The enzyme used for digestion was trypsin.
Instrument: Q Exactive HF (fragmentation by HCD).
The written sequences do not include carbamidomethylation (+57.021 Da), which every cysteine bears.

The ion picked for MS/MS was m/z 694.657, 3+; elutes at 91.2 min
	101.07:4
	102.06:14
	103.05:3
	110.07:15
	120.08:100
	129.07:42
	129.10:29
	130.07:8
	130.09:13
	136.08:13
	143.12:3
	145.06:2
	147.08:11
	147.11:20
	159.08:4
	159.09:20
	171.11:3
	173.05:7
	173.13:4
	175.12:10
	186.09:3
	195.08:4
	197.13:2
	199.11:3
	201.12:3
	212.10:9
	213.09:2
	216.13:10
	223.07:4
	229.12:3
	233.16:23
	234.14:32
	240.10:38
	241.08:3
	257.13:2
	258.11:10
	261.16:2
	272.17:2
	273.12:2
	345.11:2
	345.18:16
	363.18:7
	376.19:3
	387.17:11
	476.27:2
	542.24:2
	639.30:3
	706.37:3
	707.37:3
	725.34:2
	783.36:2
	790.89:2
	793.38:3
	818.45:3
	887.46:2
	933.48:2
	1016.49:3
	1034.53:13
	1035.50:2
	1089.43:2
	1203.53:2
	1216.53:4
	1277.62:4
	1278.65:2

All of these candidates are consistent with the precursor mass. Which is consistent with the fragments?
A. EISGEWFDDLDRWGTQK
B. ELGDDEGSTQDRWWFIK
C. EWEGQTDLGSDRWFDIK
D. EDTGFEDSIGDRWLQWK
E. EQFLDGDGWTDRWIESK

Answer: E
Count the b and y ions that match: 1 for A, 1 for B, 2 for C, 1 for D and 10 for E.

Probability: 0.99
Assignments: 101.07 [imm. Q] | 102.06 [a1] | 120.08 [imm. F] | 129.10 [y1-H2O] | 130.09 [y1-NH3] | 145.06 [int DG-CO] | 147.11 [y1] | 159.09 [imm. W] | 173.05 [int DG] | 201.12 [int LD-CO] | 216.13 [y2-H2O] | 229.12 [int LD] | 233.16 [int FL-CO] | 234.14 [y2] | 240.10 [b2-H2O] | 241.08 [b2-NH3] | 258.11 [b2] | 261.16 [int FL] | 345.18 [y3-H2O] | 363.18 [y3] | 376.19 [int FLD] | 387.17 [b3-H2O] | 476.27 [y4] | 725.34 [y12++] | 818.45 [y6] | 933.48 [y7] | 1034.53 [y8] | 1277.62 [y10]